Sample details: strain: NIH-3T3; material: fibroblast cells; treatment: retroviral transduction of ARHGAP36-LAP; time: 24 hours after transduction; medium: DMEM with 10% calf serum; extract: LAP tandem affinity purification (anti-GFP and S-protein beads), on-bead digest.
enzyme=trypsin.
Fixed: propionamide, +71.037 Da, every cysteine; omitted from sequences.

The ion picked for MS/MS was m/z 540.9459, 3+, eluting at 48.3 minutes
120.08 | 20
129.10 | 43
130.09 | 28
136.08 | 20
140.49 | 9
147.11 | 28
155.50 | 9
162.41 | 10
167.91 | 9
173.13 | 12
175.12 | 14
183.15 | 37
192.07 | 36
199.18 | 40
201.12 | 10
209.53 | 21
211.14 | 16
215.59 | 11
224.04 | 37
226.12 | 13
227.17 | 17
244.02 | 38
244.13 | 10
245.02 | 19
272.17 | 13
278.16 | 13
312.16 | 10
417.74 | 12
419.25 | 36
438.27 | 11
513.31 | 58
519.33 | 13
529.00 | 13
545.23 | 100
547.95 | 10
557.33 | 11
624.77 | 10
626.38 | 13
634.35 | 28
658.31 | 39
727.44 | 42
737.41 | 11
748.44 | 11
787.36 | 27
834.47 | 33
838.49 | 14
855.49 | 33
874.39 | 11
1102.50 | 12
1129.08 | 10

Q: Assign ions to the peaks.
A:
* 129.10 = y1-H2O
* 130.09 = y1-NH3
* 147.11 = y1
* 278.16 = y2
* 417.74 = y7++
* 519.33 = y4
* 545.23 = b5
* 634.35 = y5
* 658.31 = b6
* 787.36 = b7
* 834.47 = y7
* 874.39 = b8
* 1102.50 = b10

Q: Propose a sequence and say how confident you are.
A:
1) DRGTDLESLDKLMK [99%]

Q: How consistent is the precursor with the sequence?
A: Against the calculated m/z of 540.9469, the error is -1.8 ppm.

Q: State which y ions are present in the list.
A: y1, y2, y4, y5 and y7.